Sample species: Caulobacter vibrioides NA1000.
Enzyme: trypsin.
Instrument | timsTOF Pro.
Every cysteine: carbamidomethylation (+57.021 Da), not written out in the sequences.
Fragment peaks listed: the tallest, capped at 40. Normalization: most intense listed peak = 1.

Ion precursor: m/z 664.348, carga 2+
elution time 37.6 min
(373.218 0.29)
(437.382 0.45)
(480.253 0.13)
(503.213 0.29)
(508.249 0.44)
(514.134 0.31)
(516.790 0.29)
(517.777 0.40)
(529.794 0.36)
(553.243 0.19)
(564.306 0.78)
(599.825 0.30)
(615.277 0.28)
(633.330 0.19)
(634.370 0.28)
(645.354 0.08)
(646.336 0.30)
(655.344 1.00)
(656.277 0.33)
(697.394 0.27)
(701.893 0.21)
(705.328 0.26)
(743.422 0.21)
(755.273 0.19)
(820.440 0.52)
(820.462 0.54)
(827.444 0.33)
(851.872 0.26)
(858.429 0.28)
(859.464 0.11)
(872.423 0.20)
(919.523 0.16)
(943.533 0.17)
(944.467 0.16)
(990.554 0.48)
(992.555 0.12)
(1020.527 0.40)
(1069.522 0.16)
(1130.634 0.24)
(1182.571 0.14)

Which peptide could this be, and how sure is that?
EAHAVWFQALR (prob. 99%)

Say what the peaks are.
480.253 = a5, 508.249 = b5, 564.306 = y9^2, 599.825 = y10^2, 634.370 = y5, 655.344 = prec-18^2, 820.440 = y6, 919.523 = y7, 990.554 = y8

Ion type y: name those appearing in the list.
y5, y6, y7, y8, y9 and y10.